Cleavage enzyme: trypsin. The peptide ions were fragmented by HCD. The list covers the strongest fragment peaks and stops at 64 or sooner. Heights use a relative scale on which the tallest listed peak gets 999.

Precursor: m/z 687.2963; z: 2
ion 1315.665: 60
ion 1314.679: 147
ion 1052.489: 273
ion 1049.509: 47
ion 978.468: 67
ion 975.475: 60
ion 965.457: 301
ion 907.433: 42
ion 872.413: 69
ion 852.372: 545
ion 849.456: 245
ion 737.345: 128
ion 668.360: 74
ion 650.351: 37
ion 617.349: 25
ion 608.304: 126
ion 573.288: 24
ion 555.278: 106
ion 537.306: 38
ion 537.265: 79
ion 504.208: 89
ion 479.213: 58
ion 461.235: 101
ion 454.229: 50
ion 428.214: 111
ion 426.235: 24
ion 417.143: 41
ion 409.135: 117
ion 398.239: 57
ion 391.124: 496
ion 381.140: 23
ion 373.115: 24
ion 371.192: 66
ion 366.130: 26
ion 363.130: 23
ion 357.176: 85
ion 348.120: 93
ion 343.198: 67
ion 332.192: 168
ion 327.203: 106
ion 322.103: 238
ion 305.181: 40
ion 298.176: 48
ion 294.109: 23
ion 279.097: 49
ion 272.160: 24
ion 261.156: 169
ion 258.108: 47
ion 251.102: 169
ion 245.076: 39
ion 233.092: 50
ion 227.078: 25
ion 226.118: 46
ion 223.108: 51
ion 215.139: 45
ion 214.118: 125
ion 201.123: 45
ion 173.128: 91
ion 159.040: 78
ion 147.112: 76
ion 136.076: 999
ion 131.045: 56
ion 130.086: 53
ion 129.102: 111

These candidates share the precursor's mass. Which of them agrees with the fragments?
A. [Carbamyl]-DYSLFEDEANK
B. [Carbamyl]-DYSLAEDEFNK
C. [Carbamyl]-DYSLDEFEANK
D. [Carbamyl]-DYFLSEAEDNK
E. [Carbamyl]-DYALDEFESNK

[Carbamyl]-DYSLDEFEANK, labeled C.

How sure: 0.99
Peak annotations:
129.102: y1-H2O
130.086: y1-NH3
131.045: a1
136.076: immonium Y
147.112: y1
159.040: b1
173.128: int(SL-CO)
201.123: int(SL)
223.108: int(YS-CO)
233.092: int(YS-H2O)
245.076: int(DE)
251.102: int(YS)
261.156: y2
294.109: a2
322.103: b2
332.192: y3
381.140: a3
391.124: b3-H2O
409.135: b3
461.235: y4
479.213: int(YSLD)
504.208: b4-H2O
608.304: y5
737.345: y6
852.372: y7
965.457: y8
1052.489: y9